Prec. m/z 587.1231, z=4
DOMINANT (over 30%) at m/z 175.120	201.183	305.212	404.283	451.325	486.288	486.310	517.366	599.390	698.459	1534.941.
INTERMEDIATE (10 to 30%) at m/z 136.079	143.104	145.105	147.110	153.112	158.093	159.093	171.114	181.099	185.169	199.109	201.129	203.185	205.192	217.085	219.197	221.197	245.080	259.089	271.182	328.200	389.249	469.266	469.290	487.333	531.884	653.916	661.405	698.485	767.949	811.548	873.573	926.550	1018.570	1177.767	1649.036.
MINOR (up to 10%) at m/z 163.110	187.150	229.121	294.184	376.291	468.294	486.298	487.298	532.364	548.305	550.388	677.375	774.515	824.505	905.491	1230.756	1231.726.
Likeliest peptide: [iTRAQ8plex]-VLLK[iTRAQ8plex]DELDIVIPTIR - 99%
Calculated mass: 2344.4555 Da; Precursor mass error: +3.3 ppm; Intensity explained: 40%; Bond coverage: 12 of 14; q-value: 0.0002; Observed mass: 2344.463 Da
Fragment ions: 404.283 b1, 1534.941 b8, 517.366 b2, 175.120 y1, 305.212 whole tag, 698.459 y6, 599.390 y5, 1177.767 b5, 653.916 b6^2+, 811.548 y7, 158.093 y1-NH3, 389.249 y3, 926.550 y8, 531.884 b4^2+, 376.291 a1, 468.294 y4-H2O, 824.505 b9^2+, 486.298 y4

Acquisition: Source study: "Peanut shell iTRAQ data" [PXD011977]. The sample originates from Arachis hypogaea. Proteolysis was carried out with trypsin. The instrument used was TripleTOF 5600.